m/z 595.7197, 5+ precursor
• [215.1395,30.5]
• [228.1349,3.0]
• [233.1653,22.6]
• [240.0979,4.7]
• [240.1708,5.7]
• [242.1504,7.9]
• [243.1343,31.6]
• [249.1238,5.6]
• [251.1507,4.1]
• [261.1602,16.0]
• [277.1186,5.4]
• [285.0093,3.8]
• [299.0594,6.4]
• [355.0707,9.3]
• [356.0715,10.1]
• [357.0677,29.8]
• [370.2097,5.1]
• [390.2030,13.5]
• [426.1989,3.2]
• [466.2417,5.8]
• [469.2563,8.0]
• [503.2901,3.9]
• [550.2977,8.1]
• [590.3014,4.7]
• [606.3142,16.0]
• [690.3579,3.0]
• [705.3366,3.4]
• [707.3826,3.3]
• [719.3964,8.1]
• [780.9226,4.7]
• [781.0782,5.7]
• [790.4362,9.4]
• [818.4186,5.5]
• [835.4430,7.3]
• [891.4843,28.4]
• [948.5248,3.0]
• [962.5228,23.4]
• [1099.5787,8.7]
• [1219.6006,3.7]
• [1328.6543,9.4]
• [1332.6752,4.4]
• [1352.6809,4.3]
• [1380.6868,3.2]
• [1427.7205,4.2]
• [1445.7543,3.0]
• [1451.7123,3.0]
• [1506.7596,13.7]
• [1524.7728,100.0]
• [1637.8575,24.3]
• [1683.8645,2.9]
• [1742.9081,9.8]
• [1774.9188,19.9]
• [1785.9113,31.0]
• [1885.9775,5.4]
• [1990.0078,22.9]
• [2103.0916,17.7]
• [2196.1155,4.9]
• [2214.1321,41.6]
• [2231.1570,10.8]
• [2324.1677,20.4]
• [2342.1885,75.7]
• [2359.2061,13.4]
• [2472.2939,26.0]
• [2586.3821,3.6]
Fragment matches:
y3 +FFR 469.2563
y4 +H 606.3142
y5 +L 719.3964
y6 +A 790.4362
y7 +T 891.4843
y8 +A 962.5228
y9 +H 1099.5787
y9++ 550.2977
y11 +ND 1328.6543
y12 +V 1427.7205
y13 +P 1524.7728
y14 +L 1637.8575
y15 +H 1774.9188
y17 +SQ 1990.0078
y18 +L 2103.0916
y19 +Q 2231.1570
y20 +Q 2359.2061
y21 +I 2472.2939
b2 +IE 243.1343
b3 +F 390.2030
b4 +L 503.2901
y13-H2O 1506.7596
y19-NH3 2214.1321
y20-NH3 2342.1885
a2 215.1395
internal FL-CO 233.1653
internal IQ 242.1504
internal EF-CO 249.1238
internal HL 251.1507
internal FL 261.1602
internal EF 277.1186
internal IQQ 370.2097
internal PVND 426.1989
internal LSQH 466.2417
Proposed peptide: IEFLIQQLSQHLPVNDHATALHFFR (confident, 99%)
Modified residues: none | Intensity explained: 75% | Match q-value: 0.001 | Precursor neutral mass: 2973.562 Da

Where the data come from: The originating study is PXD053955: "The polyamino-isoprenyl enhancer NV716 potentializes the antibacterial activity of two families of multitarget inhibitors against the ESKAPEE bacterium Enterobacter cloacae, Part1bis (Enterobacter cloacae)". The biological material was derived from Enterobacter cloacae. Protease: trypsin. Spectrometer: Q Exactive Plus. Fragment peaks have been charge-reduced to 1+ wherever their charge could be determined.